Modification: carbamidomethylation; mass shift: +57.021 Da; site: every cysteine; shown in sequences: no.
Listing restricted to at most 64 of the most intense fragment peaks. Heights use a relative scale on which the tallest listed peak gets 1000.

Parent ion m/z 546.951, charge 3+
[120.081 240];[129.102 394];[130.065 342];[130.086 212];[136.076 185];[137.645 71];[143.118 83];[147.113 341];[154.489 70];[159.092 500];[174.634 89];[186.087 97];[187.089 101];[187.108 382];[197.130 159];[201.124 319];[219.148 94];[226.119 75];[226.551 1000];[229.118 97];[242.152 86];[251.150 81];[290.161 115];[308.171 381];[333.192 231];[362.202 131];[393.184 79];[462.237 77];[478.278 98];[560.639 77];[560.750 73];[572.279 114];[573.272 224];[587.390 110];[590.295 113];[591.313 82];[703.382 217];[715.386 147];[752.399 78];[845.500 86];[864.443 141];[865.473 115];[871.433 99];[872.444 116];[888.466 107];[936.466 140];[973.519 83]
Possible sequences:
  GIHIGSWGQLQEWK (99%)
Elemental formula: C76H111N21O20; Explained intensity: 42%; Cleavages seen: 8 of 13; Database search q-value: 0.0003; Protein match: Uncharacterized protein (FOMPIDRAFT_124342, S8F960); Residues: 606-619; Measured neutral mass: 1637.831 Da; Stretches of unproven order: G1-H3, I4-G5, S6-W7, G8-Q9
Identified fragments: 129.10 is y1-H2O, 130.09 is y1-NH3, 143.12 is a2, 147.11 is y1, 159.09 is immonium W, 290.16 is b3-H2O, 308.17 is b3, 333.19 is y2, 462.24 is y3, 478.28 is b5, 572.28 is y4-H2O, 573.27 is y4-NH3, 590.30 is y4, 703.38 is y5, 871.43 is y7-NH3, 888.47 is y7, 936.47 is b9

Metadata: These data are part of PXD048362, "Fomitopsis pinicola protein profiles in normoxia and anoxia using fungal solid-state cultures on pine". In terms of species, the sample is from Fomitopsis pinicola. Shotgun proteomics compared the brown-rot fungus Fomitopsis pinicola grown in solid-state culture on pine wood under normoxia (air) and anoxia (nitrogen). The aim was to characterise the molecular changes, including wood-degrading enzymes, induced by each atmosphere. Digestion of the proteins employed trypsin. Acquisition instrument: Orbitrap Exploris 480.